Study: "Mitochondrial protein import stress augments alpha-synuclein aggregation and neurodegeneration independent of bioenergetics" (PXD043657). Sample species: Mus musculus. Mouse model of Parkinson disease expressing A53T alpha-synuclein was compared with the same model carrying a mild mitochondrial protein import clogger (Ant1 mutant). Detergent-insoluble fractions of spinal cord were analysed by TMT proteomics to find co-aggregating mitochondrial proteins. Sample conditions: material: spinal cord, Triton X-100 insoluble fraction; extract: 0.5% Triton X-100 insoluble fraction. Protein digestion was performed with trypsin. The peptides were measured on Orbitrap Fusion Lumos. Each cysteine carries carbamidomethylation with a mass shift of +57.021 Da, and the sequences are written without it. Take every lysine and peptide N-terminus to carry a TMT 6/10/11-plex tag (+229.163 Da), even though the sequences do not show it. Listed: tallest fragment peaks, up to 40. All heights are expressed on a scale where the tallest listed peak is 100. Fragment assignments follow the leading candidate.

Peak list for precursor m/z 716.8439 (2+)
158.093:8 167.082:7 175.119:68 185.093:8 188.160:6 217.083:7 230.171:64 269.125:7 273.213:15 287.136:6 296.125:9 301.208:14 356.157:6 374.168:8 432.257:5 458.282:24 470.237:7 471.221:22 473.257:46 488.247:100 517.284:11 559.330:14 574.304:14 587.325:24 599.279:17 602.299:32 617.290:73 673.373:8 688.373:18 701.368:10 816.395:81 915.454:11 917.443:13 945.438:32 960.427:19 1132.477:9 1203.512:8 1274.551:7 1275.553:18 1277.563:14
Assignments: y(4) 488.247 | b(6) 816.395 | y(5) 617.290 | y(1) 175.119 | whole tag 230.171 | b(3) 473.257 | b(7) 945.438 | b(4) 602.299 | y(4)-NH3 471.221 | y(8) 960.427 | y(5)-H2O 599.279 | a(1) 273.213 | b(1) 301.208 | a(4) 574.304 | a(7) 917.443 | b(5) 701.368 | y(10) 1132.477 | a(5) 673.373 | y(1)-NH3 158.093 | y(3)-NH3 374.168 | internal-PS 185.093 | internal-PS-H2O 167.082 | internal-SE 217.083 | y(4)-H2O 470.237 | y(2)-NH3 287.136
Proposed peptide: AGDEVDEPSER
Posterior probability: 99%
PTMs: only the fixed ones
Calculated mass: 1431.6681 Da
Mass error: +3.6 ppm
Bonds covered: 7 of 10
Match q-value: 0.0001
Neutral mass: 1431.673 Da
Order taken from the database: G2-D3, P8-E10